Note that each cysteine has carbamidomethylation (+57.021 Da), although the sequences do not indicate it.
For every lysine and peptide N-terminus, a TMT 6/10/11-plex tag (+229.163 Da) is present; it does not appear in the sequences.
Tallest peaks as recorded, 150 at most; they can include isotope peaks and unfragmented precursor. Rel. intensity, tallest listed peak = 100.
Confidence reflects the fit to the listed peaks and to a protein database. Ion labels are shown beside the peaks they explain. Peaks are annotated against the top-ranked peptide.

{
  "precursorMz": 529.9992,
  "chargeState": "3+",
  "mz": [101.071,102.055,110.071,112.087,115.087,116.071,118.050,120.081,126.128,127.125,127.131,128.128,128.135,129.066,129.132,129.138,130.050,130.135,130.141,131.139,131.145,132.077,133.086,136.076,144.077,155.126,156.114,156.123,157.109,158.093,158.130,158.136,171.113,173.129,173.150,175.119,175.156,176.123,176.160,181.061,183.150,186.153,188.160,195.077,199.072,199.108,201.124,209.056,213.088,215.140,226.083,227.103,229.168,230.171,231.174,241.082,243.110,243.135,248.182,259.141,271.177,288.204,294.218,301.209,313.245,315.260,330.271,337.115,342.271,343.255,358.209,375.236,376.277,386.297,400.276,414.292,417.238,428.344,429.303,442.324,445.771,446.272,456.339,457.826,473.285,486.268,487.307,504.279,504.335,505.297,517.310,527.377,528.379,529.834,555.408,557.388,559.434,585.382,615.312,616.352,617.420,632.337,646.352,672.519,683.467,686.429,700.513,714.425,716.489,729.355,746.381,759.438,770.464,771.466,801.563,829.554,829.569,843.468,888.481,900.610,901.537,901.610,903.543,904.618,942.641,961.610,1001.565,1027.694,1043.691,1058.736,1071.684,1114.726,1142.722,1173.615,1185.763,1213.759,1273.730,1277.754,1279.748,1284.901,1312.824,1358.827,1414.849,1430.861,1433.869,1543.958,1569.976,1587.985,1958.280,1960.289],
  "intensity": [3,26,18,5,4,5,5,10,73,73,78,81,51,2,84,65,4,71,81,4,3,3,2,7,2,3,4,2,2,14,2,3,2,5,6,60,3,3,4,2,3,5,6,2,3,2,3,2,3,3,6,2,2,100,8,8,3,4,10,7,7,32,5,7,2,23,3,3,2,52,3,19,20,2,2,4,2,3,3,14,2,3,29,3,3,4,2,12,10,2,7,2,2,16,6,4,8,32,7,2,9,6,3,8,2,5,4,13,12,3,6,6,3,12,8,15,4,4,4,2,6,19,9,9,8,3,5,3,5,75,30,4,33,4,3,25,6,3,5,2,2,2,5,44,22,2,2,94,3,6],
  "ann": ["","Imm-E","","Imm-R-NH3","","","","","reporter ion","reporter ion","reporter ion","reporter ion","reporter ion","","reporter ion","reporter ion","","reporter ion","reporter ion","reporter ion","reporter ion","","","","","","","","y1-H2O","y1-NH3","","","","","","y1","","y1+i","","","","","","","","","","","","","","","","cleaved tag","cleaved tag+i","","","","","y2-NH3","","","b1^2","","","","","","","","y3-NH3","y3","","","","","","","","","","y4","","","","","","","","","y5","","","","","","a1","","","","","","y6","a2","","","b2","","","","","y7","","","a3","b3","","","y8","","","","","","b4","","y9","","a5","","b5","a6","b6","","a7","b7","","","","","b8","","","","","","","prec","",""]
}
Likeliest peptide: KLELEAAVTR - firm
Molecular formula: C65[13C]8H128N16[15N]2O20 | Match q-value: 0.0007 | Protein match: HAUS augmin-like complex subunit 5 (HAUS5, O94927) | Order not fixed by the main ion series: none

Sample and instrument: This sample is of Homo sapiens origin. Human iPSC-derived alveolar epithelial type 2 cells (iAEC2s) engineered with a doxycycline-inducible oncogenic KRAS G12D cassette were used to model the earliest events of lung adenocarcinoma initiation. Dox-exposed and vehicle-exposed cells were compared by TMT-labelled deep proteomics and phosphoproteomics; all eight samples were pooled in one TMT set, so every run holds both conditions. The sample: strain: iPSC line with NKX2-1 GFP and SFTPC tdTomato reporters; material: iPSC-derived alveolar epithelial type 2 cells; genotype: doxycycline-inducible KRAS G12D in AAVS1; extract: whole proteome; tmt mix: doxycycline vs vehicle. Digested with trypsin. Instrument used: Q Exactive HF-X. The software merged each recognised isotope cluster into one peak at charge 1.